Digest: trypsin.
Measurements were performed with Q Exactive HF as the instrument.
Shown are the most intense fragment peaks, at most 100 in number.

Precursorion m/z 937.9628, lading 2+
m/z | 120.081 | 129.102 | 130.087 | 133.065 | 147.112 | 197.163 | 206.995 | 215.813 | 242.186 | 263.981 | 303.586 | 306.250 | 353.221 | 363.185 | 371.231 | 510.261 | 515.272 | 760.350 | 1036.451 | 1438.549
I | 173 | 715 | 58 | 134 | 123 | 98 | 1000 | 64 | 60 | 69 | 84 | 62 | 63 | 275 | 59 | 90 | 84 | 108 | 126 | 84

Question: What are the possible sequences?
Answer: KLESGPLNFESYFSEK
Confidence in the match: 0.99

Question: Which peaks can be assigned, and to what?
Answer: 147.11 = y(1) +K | 363.19 = y(3) +SE | 510.26 = y(4) +F | 760.35 = y(6) +SY | 1036.45 = y(8) +FE | 242.19 = b(2) +KL | 371.23 = b(3) +E | 515.27 = b(5) +SG | 129.10 = y(1)-H2O | 130.09 = y(1)-NH3 | 353.22 = b(3)-H2O | 120.08 = immonium F

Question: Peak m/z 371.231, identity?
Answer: m/z 371.231 is due to b(3), that is, the first 3 residues (KLE), charge 1+.

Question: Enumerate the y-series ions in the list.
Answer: y1, y3, y4, y6 and y8.

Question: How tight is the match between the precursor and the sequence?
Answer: m/z (calc) = 937.9622; error = +0.7 ppm.

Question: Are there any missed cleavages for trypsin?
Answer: Missed cleavage count: 1; located after K1.